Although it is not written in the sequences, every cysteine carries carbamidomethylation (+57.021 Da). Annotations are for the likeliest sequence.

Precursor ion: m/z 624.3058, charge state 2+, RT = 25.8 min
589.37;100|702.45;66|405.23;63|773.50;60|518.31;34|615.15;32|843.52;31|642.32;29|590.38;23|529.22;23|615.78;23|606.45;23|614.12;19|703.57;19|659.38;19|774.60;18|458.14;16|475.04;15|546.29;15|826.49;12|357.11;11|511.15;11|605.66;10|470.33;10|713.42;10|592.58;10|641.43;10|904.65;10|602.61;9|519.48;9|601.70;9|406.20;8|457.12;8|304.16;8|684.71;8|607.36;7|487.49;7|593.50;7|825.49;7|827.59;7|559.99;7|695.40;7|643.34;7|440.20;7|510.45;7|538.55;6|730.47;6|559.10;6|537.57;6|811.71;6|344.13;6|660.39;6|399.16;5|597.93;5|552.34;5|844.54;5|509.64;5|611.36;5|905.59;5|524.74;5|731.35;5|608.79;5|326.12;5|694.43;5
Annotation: 304.16 y2 | 405.23 y3 | 518.31 y4 | 589.37 y5 | 702.45 y6 | 773.50 y7 | 904.65 y8 | 344.13 b4 | 546.29 b6 | 659.38 b7 | 730.47 b8 | 843.52 b9 | 326.12 b4-18 | 457.12 b5-18 | 458.14 b5-17 | 529.22 b6-17 | 642.32 b7-17 | 713.42 b8-17 | 825.49 b9-18 | 826.49 b9-17 | 615.15 precursor-18(2+) | 406.20 y3 13C | 519.48 y4 13C | 590.38 y5 13C | 643.34 b7-17 13C | 660.39 b7 13C | 703.57 y6 13C | 774.60 y7 13C | 827.59 b9-17 13C | 844.54 b9 13C | 905.59 y8 13C
Rank 1: GDGNMAIAITER (confidence 0.99)
Theoretical neutral mass: 1246.5976 Da
Precursor mass error: -0.4 ppm
Explained intensity: 70%
Cleavages seen: 7 of 11
Observed mass: 1246.597 Da
Residues whose order the peaks leave open: G1-N4, E11-R12

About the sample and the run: Sample from Trypanosoma brucei brucei TREU927. Conditions of this sample: strain: TREU927; material: affinity-purified mitoribosomal small subunit assembly intermediate. Protein cleavage by trypsin. MS used: LTQ Orbitrap Elite. Fragment tolerance: 0.5 m/z.